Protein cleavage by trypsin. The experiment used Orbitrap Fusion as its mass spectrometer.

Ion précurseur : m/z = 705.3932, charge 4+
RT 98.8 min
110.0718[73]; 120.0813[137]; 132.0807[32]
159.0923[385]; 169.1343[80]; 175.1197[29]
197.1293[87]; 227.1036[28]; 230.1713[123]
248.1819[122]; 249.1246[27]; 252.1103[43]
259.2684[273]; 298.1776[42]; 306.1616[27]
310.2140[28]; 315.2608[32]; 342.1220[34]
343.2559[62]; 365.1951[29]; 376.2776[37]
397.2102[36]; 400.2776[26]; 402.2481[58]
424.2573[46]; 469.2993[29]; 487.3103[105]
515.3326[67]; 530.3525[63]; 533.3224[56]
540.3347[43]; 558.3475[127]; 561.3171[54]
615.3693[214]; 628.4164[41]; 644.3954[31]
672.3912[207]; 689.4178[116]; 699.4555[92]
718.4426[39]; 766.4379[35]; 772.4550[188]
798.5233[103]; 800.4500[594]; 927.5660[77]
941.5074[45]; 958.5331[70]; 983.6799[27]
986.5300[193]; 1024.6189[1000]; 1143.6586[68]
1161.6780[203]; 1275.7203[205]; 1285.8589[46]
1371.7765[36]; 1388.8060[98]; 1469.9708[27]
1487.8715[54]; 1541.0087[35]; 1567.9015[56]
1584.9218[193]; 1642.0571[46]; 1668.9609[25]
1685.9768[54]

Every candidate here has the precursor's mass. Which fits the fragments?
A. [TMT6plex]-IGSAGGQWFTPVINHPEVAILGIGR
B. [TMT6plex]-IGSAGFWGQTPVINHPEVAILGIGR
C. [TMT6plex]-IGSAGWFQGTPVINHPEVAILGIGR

Best fit: A

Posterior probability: 0.99
Peak annotations: 175.1197 -> y1; 402.2481 -> y4; 515.3326 -> y5; 628.4164 -> y6; 699.4555 -> y7; 798.5233 -> y8; 927.5660 -> y9; 1024.6189 -> y10; 1161.6780 -> y11; 1275.7203 -> y12; 1388.8060 -> y13; 1487.8715 -> y14; 1584.9218 -> y15; 1685.9768 -> y16; 343.2559 -> b1; 400.2776 -> b2; 487.3103 -> b3; 558.3475 -> b4; 615.3693 -> b5; 672.3912 -> b6; 800.4500 -> b7; 986.5300 -> b8; 1143.6586 -> y11-18; 1371.7765 -> y13-17; 1567.9015 -> y15-17; 1668.9609 -> y16-17; 469.2993 -> b3-18; 540.3347 -> b4-18; 315.2608 -> a1; 530.3525 -> a4; 644.3954 -> a6; 772.4550 -> a7; 958.5331 -> a8; 169.1343 -> internal-PV-28; 197.1293 -> internal-PV; 227.1036 -> internal-PE; 249.1246 -> internal-FT; 252.1103 -> internal-NH; 298.1776 -> internal-TPV; 310.2140 -> internal-PVI; 365.1951 -> internal-INH; 397.2102 -> internal-PEVA; 424.2573 -> internal-PVIN; 561.3171 -> internal-PVINH; 110.0718 -> imm. H; 120.0813 -> imm. F; 159.0923 -> imm. W; 230.1713 -> cleaved tag